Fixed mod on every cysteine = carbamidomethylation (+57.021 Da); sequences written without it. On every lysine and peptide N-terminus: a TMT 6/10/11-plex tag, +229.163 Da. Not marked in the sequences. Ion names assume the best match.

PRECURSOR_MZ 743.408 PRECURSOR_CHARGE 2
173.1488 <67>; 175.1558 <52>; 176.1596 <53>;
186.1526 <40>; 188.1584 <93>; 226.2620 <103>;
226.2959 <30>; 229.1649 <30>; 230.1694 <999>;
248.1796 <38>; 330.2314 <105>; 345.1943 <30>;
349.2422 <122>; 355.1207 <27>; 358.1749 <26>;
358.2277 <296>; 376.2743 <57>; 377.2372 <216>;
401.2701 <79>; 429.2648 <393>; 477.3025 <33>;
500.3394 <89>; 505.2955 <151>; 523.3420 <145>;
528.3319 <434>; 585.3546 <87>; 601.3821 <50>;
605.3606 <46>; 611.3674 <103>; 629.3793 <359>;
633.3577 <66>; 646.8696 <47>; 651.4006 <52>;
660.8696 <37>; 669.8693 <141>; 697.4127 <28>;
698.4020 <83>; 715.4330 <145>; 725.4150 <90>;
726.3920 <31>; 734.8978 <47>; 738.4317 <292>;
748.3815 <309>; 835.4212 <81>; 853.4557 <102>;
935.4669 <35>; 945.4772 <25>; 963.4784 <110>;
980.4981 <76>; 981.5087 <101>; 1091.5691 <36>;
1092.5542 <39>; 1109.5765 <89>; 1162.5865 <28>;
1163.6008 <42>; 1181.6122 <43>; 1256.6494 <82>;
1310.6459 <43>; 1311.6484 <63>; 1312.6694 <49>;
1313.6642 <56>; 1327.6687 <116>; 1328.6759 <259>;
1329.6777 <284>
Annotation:
ion	m/z
whole tag	230.17
b4	748.38
y4	738.43
b1	377.24
b2	505.30
y2	523.34
a1	349.24
b6	963.48
y5	853.46
y6	981.51
y7	1109.58
b5	835.42
b3	633.36
y3	651.40
precursor-NH3 2+	734.90
a3	605.36
y7-NH3	1092.55
b7 2+	660.87
y7-H2O	1091.57
a2	477.30
Possible sequences:
#1 FQQDSQKF (prob. 99%)
Modifications: only the fixed ones
Molecular formula: C62[13C]8H106N14[15N]2O19
Calculated mass: 1484.8029 Da
Share of listed intensity explained: 41%
Cleavages seen: 7 of 7
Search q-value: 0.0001
Protein match: Arf-GAP with coiled-coil, ANK repeat and PH domain-containing protein 2 (ACAP2, Q15057)
Location: 771-778
Residues the ladder does not order: none

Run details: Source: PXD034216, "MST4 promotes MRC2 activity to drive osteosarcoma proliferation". The sample was sourced from Homo sapiens. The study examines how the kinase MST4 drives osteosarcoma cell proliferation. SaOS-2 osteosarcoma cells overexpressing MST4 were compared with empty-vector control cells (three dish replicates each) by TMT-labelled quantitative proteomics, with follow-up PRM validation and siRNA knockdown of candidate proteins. Conditions of this sample: strain: SaOS-2; material: osteosarcoma cells; tmt mix: MST4 overexpression and empty vector control, three replicates each. Proteins were proteolysed with trypsin. Instrument used: Orbitrap Fusion. Fragmentation used: HCD.